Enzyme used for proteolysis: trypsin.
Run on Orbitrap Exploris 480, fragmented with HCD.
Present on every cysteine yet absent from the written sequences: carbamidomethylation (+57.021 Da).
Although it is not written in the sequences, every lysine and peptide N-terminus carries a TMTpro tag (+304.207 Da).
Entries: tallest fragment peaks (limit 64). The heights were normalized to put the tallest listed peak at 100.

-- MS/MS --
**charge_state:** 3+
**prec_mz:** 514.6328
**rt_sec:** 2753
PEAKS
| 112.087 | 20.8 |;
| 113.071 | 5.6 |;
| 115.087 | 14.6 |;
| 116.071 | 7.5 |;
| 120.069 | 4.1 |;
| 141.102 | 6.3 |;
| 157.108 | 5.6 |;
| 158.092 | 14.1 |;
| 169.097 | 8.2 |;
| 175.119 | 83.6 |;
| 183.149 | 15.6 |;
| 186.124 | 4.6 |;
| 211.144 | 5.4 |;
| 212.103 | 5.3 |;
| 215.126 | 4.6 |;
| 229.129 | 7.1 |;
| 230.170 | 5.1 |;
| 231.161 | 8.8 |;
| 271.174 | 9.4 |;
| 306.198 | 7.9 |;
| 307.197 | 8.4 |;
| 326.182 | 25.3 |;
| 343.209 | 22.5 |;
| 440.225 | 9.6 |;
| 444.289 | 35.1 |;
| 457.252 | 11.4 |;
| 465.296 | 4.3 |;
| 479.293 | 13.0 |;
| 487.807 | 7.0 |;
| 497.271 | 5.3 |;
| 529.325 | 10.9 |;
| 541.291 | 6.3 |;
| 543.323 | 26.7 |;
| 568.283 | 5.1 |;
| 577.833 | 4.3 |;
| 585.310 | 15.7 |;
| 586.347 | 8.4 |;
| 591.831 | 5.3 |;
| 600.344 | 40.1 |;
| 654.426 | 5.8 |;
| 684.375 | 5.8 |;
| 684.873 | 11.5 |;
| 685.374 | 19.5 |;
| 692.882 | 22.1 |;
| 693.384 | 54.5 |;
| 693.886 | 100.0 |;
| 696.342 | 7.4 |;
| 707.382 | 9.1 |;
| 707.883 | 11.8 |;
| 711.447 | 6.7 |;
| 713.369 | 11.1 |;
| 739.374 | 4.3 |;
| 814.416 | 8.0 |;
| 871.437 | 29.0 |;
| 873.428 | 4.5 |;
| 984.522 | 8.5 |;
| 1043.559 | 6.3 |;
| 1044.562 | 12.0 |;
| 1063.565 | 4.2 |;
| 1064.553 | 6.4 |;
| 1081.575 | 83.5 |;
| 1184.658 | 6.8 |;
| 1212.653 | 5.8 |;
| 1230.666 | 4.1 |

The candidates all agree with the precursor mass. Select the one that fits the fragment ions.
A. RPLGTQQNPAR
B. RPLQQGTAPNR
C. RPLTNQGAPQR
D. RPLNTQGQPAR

A. In terms of matched b and y ions, the counts are 15 for A, 9 for B, 6 for C and 8 for D.

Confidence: 0.99
Explained peaks: 175.119 y1+; 343.209 y3+; 457.252 y4+; 229.129 y4++; 585.310 y5+; 713.369 y6+; 814.416 y7+; 871.437 y8+; 984.522 y9+; 1081.575 y10+; 541.291 y10++; 231.161 b1++; 479.293 b6++; 543.323 b7++; 600.344 b8++; 157.108 y1-H2O+; 158.092 y1-NH3+; 326.182 y3-NH3+; 440.225 y4-NH3+; 568.283 y5-NH3+; 696.342 y6-NH3+; 1063.565 y10-H2O+; 1064.553 y10-NH3+; 271.174 b2-NH3++; 654.426 b3-NH3+; 711.447 b4-NH3+; 591.831 b8-NH3++; 141.102 internal PA-CO; 169.097 internal PA; 183.149 internal PL-CO; 211.144 internal PL; 212.103 internal NP; 497.271 internal PLGTQ; 112.087 Imm-R-NH3